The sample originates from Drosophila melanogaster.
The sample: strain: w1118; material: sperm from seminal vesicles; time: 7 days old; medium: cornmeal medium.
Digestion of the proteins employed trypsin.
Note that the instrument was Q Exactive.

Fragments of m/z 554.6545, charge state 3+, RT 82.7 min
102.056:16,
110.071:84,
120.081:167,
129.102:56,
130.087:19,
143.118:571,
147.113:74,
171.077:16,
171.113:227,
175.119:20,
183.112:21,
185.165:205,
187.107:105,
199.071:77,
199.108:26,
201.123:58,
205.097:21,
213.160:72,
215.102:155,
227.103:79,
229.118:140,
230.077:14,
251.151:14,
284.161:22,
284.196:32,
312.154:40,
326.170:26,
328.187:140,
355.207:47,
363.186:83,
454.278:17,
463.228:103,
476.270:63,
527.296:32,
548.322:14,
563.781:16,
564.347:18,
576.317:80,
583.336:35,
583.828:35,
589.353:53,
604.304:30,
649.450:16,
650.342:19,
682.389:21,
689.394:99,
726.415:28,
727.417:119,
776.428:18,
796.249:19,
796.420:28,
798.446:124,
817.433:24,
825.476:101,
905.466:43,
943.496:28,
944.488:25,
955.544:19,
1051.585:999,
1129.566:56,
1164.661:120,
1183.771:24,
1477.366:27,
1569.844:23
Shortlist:
1. GILDVLPEVHIISEK	99%
Formula: C76H128N18O23
Theoretical neutral mass: 1660.9400 Da
Explained intensity: 75%
Bonds covered: 10 of 14
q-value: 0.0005
Explained peaks: imm E (102.056), imm H (110.071), y1-H2O (129.102), y1-NH3 (130.087), a2 (143.118), y1 (147.113), b2 (171.113), IS-H2O internal (183.112), VL-CO internal (185.165), DV-CO internal (187.107), PE-CO internal (199.108), IS internal (201.123), VL internal (213.160), DV internal (215.102), PE internal (227.103), LD internal (229.118), HI internal (251.151), b3 (284.196), PEV internal (326.170), LDV internal (328.187), y3 (363.186), PEVH internal (463.228), y4 (476.270), PEVHI internal (576.317), y5 (589.353), PEVHII internal (689.394), y6 (726.415), y7 (825.476), y9 (1051.585), y10 (1164.661)